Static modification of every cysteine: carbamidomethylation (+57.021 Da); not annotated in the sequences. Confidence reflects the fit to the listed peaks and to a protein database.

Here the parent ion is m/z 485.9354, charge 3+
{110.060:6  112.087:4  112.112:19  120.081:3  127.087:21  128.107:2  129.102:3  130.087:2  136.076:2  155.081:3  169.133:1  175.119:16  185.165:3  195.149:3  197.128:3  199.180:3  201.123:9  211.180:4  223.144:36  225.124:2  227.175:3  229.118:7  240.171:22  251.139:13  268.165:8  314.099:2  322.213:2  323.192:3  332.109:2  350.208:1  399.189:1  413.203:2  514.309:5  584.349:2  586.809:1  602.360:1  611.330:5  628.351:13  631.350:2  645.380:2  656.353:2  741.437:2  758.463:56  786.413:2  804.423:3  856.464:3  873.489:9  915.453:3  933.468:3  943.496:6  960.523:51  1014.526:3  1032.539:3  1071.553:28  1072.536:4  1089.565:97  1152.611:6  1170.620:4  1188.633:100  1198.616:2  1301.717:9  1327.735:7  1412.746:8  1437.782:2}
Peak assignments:
- y1 +R, 175.12
- y5, 645.38
- y5 2+, 323.19
- y6 +I, 758.46
- y7 +D, 873.49
- y8 +S, 960.52
- y9 +E, 1089.57
- y10 +V, 1188.63
- y11 +L, 1301.72
- b1 +(+26.02)-Q, 155.08
- b2 +L, 268.17
- y4-NH3, 514.31
- y5-NH3, 628.35
- y6-NH3, 741.44
- y7-NH3, 856.46
- y8-NH3, 943.50
- y9-H2O, 1071.55
- y9-NH3, 1072.54
- y10-H2O, 1170.62
- b2-NH3, 251.14
- b3-NH3, 350.21
- a1, 127.09
- a2, 240.17
- int SL, 201.12
- int VE, 229.12
- int ESD-H2O, 314.10
- int ESD, 332.11
- immonium R-NH3, 112.09
Suggested sequence: (+26.02)-QLVESDINSLRR
ID confidence: 85%
Alternative assignments: other [15%]
Modified residues: an acetaldehyde adduct on the N-terminus; Monoisotopic mass: 1454.7841 Da; Error: +0.2 ppm; Share of listed intensity explained: 76%; Bond coverage: 8 of 11; Organism: Homo sapiens

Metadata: The origin of the sample is Homo sapiens. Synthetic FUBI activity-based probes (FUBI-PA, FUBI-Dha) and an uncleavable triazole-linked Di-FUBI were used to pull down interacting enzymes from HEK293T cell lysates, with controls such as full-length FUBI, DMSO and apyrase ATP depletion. Recorded for this sample: strain: HEK293T; material: cell lysate pulldown; extract: neutravidin affinity pulldown. The proteins were cleaved with trypsin. Which instrument? Orbitrap Exploris 480. Fragments with a clear isotope pattern were recalculated as singly charged ions.